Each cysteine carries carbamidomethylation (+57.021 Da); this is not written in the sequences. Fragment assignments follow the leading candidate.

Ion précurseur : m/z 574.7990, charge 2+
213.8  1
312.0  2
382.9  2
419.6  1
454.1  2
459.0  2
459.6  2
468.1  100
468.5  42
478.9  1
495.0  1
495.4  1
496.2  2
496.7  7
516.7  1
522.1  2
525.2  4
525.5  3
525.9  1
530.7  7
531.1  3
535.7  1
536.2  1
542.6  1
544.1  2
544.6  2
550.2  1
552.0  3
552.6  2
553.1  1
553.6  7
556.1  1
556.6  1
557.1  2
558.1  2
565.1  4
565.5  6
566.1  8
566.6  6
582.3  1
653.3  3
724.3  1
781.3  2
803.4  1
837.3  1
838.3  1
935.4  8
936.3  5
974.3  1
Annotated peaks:
m/z 468.1: y10²⁺
m/z 525.2: y11²⁺
m/z 565.1: y5-NH3
m/z 653.3: y6
m/z 781.3: y8
m/z 935.4: y10
m/z 936.3: y10 M+1
Best match: VNPGGAAQAAHR - confident
Formula: C47H77N19O15 | Precursor error: -1.0 ppm | Source protein: Phytanoyl-CoA dioxygenase (HLI17_25065, A0A7Y2R970) | Location: 176-187 | Precursor neutral mass: 1147.583 Da

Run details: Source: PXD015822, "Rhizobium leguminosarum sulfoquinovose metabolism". In terms of species, the sample is from Rhizobium cf. leguminosarum. Recorded for this sample: material: whole cell lysate; treatment: sulfoquinovose. Proteins were digested with trypsin. Mass spectrometer: LTQ Orbitrap Elite. Fragmentation method: CID. Low-resolution MS/MS; allow 0.5 m/z on fragment masses.